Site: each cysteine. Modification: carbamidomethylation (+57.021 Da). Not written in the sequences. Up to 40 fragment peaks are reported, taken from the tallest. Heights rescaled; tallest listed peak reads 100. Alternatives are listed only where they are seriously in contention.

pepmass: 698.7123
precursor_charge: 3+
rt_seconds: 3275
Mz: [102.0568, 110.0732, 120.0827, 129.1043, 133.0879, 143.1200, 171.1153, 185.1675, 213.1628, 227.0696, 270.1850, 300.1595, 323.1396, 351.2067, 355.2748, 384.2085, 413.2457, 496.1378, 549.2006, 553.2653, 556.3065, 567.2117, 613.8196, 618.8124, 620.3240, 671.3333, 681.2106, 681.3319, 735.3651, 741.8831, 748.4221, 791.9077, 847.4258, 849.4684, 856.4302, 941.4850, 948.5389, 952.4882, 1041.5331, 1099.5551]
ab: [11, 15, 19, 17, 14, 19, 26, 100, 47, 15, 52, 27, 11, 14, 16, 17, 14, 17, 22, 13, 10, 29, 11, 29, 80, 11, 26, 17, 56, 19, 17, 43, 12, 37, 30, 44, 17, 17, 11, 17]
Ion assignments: 620.32 = y5, 748.42 = y6 +K, 849.47 = y7 +T, 948.54 = y8 +V, 556.31 = y9++ +Y, 613.82 = y10++ +D, 671.33 = y11++ +D, 735.37 = y13++ +GA, 791.91 = y14++ +L, 856.43 = y15++ +E, 941.49 = y17++ +GL, 213.16 = b2 +VL, 270.19 = b3 +G, 847.43 = y15-H2O++, 185.17 = a2, 143.12 = internal LG-CO, 171.12 = internal LG, 300.16 = internal GLE, 413.25 = internal LGLE, 102.06 = imm. E, 120.08 = imm. F
Likeliest peptide: VLGLELGADDYVTKPFSNR
Confidence: 0.99
Other possibilities: n/a
Modified residues: none
Chemical formula: C94H148N24O30
Monoisotopic mass: 2093.0793 Da
Precursor mass error: +17.1 ppm
Cleavages seen: 12 of 18
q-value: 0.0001
Observed mass: 2093.115 Da
Order not shown by the fragments: V1-L2, G7-A8, P15-R19

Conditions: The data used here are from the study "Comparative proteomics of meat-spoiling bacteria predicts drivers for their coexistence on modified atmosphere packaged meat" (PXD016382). Cells lysed in 8 M urea by bead beating, reduced (DTT), alkylated (chloroacetamide), trypsin digested, desalted; nanoLC C18 50 min gradient on Q Exactive HF-X, DDA, HCD, positive mode, label-free quantification. The sample: material: bacterial cells; medium: meat simulation medium; time: exponential growth phase. Protein cleavage by trypsin. MS/MS on Q Exactive HF-X, fragmentation by HCD.